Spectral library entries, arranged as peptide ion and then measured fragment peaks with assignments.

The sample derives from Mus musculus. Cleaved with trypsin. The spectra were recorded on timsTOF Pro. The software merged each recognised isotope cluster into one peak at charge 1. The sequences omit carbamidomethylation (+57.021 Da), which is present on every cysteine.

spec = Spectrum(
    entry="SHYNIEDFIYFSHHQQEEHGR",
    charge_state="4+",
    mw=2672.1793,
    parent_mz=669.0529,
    peaks=[(230.11, 29), (276.12, 21), (283.14, 24), (314.14, 31), (350.15, 29), (369.20, 35, "y3"), (386.85, 22), (387.15, 21, "internal QEE"), (388.16, 41, "b3"), (393.59, 27), (419.15, 23), (430.18, 62, "b7++"), (498.24, 31, "y4"), (502.20, 23, "b4"), (502.72, 21), (504.22, 25), (560.25, 22, "b9++"), (571.24, 26), (579.27, 36, "y9++"), (606.28, 32), (611.19, 30), (615.28, 141, "b5"), (622.78, 36, "y10++"), (627.28, 35, "y5"), (651.73, 31), (682.32, 27), (709.30, 36), (755.34, 82, "y6"), (768.84, 27, "y12-H2O++"), (770.35, 40), (791.42, 20), (801.36, 44), (826.48, 25), (832.36, 30), (835.88, 23), (859.36, 337, "b7"), (866.39, 50), (884.40, 33), (908.93, 34), (909.38, 25), (965.94, 69), (968.48, 22), (1006.43, 319, "b8"), (1020.46, 125, "y8"), (1030.46, 53), (1119.52, 69, "b9"), (1143.54, 23, "y18++"), (1245.57, 54), (1293.59, 45, "y20++"), (1338.52, 79), (1391.62, 279, "y11"), (1401.61, 28), (1537.64, 66, "y12-NH3"), (1554.68, 999, "y12"), (1651.75, 46), (1667.75, 99), (1667.77, 238, "y13"), (1760.73, 34), (1765.81, 93), (2061.90, 28), (2229.97, 92), (2298.02, 25), (2673.19, 187, "p"), (2679.01, 47)]
)
Probability: 0.99

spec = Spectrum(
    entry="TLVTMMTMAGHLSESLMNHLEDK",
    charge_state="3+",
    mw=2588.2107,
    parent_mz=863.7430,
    peaks=[(215.13, 246), (246.12, 149), (313.15, 338), (329.13, 197), (397.24, 339, "b4-H2O"), (399.22, 181), (415.25, 142, "b4"), (426.20, 133), (431.20, 177), (439.20, 167), (446.17, 232), (447.23, 137), (480.21, 194), (503.70, 160), (504.27, 243, "y4"), (535.26, 225, "y9-NH3++"), (601.28, 152), (607.69, 137), (637.28, 233), (639.28, 156), (641.33, 655, "y5"), (648.23, 188), (662.87, 145), (668.35, 208), (677.31, 338), (688.38, 396), (723.92, 142), (742.38, 215), (764.32, 139), (777.37, 177), (780.46, 340), (786.70, 202), (842.92, 217), (843.39, 152, "b16-H2O++"), (870.43, 156), (886.41, 209, "y7"), (893.47, 153), (906.43, 188, "y16++"), (948.43, 191, "y17-NH3++"), (975.41, 147), (986.19, 184), (1008.43, 222), (1012.48, 242), (1022.47, 703, "y18++"), (1086.52, 155, "y9"), (1120.48, 135), (1132.57, 208), (1148.08, 227), (1152.25, 156), (1179.54, 268, "y21-NH3++"), (1284.57, 257, "y11-H2O"), (1302.59, 145, "y11"), (1596.67, 169), (1609.75, 200, "y14"), (1666.95, 223), (1672.99, 145), (1726.85, 627), (2083.79, 194), (2107.94, 245), (2175.98, 655), (2258.99, 337, "y20-NH3"), (2276.01, 934, "y20"), (2375.09, 999, "y21"), (3261.01, 293)]
)
Probability: 0.99